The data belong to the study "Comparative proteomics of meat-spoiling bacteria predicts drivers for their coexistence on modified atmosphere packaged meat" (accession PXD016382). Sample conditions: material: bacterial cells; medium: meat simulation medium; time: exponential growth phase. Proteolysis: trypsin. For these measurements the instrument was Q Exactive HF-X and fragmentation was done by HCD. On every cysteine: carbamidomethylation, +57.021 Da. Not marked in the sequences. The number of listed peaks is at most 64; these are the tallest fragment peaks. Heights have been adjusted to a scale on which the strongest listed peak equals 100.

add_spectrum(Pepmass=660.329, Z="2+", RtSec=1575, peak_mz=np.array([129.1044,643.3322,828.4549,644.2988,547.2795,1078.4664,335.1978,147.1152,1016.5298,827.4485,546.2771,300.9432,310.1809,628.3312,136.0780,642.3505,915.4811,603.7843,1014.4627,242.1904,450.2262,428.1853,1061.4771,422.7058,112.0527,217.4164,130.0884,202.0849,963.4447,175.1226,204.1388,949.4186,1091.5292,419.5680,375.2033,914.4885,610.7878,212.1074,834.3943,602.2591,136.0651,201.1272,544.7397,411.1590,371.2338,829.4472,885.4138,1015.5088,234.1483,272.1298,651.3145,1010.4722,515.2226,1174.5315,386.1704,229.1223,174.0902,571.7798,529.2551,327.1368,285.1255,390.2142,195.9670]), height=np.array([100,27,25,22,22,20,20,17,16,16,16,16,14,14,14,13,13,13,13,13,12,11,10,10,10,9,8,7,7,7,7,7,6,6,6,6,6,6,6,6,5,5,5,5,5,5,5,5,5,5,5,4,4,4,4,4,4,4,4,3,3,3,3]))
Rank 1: LKETM[Oxidation]NNYYK
Conf.: near certain
Monoisotopic mass: 1318.6227 Da; Explained intensity: 36%; Backbone bonds with an ion: 5 of 9; Precursor neutral mass: 1318.643 Da
Marked peaks: 129.10: y1-H2O | 130.09: y1-NH3 | 136.08: Imm-Y | 147.12: y1 | 242.19: b2 | 310.18: y2 | 371.23: b3 | 603.78: y9++ | 628.33: p-CH4SO++ | 651.31: p-H2O++ | 949.42: y7 | 1010.47: b8 | 1014.46: y8-CH4SO | 1078.47: y8